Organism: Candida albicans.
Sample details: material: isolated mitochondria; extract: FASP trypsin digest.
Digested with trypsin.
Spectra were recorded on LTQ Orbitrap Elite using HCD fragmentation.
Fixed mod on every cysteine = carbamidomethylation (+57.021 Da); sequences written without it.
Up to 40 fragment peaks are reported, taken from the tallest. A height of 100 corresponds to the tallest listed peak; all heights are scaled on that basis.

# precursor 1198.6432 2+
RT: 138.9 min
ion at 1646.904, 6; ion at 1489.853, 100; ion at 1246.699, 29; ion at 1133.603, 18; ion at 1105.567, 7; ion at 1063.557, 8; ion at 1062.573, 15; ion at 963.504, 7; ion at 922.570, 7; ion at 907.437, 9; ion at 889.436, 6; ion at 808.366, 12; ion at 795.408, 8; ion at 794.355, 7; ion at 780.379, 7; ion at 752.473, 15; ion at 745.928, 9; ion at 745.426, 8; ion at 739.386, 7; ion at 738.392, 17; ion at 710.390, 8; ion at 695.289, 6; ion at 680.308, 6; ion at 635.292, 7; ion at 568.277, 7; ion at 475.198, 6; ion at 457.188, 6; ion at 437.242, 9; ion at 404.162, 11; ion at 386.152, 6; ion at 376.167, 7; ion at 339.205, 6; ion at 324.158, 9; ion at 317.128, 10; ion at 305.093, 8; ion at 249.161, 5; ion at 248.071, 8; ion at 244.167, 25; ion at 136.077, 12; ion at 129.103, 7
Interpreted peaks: y2+ +PK (244.167); y8+ (752.473); y10+ +GI (922.570); y15+ (1489.853); y15++ (745.426); b6+ (680.308); b8+ +AG (808.366); b9+ +V (907.437); y1-H2O+ (129.103); b9-H2O+ (889.436); a2+ (249.161); int SC (248.071); int SCG (305.093); int CGV (317.128); int PPE (324.158); int IGPA (339.205); int SCGV (404.162); int PPEI (437.242); int PPEIM (568.277); Y immonium (136.077); y15++ isotope (745.928)
First choice: YISCGVAGVPPEIMGIGPAVAIPK
Certainty: 90%
Modifications: only the fixed ones
Precursor mass error: +3.1 ppm
Matched intensity: 61%
Cleavages seen: 6 of 23
Protein's organism: Candida albicans
Order not shown by the fragments: Y1-V6, A7-G8, P10-M14, G15-I16, G17-I22, P23-K24